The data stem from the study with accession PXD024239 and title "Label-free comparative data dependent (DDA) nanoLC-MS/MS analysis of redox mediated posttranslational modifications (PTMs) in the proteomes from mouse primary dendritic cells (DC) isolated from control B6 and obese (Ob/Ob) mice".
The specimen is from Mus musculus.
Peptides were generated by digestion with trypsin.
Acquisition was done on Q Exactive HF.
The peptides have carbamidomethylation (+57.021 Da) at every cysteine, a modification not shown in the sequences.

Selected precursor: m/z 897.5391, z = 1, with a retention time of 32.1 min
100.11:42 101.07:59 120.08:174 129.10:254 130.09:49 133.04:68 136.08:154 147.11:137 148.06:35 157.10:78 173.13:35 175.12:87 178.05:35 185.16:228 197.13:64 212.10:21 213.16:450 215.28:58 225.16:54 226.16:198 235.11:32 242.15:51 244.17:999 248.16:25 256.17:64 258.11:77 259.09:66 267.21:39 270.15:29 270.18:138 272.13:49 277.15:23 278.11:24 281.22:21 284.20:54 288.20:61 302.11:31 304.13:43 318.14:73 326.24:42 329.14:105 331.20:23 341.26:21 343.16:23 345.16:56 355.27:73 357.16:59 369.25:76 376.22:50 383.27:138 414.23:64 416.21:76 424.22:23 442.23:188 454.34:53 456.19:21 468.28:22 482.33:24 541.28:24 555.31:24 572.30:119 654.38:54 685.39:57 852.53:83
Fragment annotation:
  129.10 y1-H2O
  147.11 y1
  157.10 int. GV
  185.16 a2
  213.16 b2
  226.16 y2-H2O
  244.17 y2
  270.18 int. LGV
  272.13 int. VGD
  284.20 int. LLG
  326.24 b3
  329.14 int. GVGD
  355.27 a4
  383.27 b4
  416.21 y4
  454.34 a5
  482.33 b5
  572.30 y6
  654.38 b7
  685.39 y7
Call: VLLGVGDPK [99%]
PTMs: none
Monoisotopic mass: 896.5331 Da
Explained intensity: 59%
Species: Mus musculus
Order taken from the database: V1-L2, G6-D7